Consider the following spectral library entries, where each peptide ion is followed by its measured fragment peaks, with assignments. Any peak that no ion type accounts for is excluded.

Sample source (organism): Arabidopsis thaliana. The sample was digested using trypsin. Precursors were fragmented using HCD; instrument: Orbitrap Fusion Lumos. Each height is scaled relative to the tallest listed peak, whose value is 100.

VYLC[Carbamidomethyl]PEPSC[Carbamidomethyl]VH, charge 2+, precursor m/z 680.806
133.043 = 12 = C(cam) immonium, 136.076 = 32 = Y immonium, 156.077 = 18 = y1, 227.102 = 9 = PE internal, 235.145 = 68 = a2, 246.128 = 13 = LC[Carbamidomethyl]-CO internal, 258.092 = 7 = C[Carbamidomethyl]P internal, 263.140 = 100 = b2, 274.124 = 16 = LC[Carbamidomethyl] internal, 345.125 = 13 = PSC[Carbamidomethyl] internal,
376.225 = 14 = b3, 387.136 = 10 = C[Carbamidomethyl]PE internal, 413.185 = 9 = y7++, 415.178 = 8 = y3, 444.195 = 18 = PSC[Carbamidomethyl]V internal, 599.264 = 85 = y5, 670.288 = 14 = PEPSC[Carbamidomethyl]V internal, 710.292 = 15 = y6-H2O, 825.361 = 67 = y7, 1098.483 = 11 = y9
Estimated probability: 0.99